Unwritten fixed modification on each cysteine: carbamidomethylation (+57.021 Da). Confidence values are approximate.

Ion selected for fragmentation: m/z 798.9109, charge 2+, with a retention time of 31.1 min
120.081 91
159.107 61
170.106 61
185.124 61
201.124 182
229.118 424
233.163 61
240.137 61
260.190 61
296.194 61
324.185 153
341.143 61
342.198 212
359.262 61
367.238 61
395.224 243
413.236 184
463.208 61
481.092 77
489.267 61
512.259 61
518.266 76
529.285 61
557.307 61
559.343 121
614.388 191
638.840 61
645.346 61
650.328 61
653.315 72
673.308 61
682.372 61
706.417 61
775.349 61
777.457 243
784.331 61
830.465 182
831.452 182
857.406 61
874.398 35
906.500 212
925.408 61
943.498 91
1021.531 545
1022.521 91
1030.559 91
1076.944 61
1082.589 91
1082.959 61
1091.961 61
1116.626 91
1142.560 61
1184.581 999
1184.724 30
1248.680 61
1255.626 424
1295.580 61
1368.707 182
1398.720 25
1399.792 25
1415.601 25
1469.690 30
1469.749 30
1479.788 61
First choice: EVLAYDEAFAEVIK
Confidence: near certain
Molecular formula: C74H113N15O24
Monoisotopic mass: 1595.8083 Da
Precursor mass error: -0.7 ppm
Cleavages seen: 9 of 13
Neutral mass: 1595.807 Da
Fragment matches:
| m/z | ion |
|---|---|
| 359.262 | y(3) +VIK |
| 559.343 | y(5) +AE |
| 706.417 | y(6) +F |
| 777.457 | y(7) +A |
| 906.500 | y(8) +E |
| 1021.531 | y(9) +D |
| 1184.581 | y(10) +Y |
| 1255.626 | y(11) +A |
| 1368.707 | y(12) +L |
| 229.118 | b(2) +EV |
| 342.198 | b(3) +L |
| 413.236 | b(4) +A |
| 395.224 | b(4)-H2O |
| 673.308 | b(6)-H2O |
| 201.124 | a(2) |
| 120.081 | F immonium |

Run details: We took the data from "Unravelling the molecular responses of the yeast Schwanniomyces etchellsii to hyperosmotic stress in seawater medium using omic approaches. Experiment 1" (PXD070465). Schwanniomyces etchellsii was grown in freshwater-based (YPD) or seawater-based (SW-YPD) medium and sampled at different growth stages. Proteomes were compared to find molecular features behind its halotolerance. Recorded for this sample: organism: Schwanniomyces etchellsii; strain: CECT 11406; material: yeast cells. The digest was prepared with trypsin. The spectra were recorded on TripleTOF 6600+.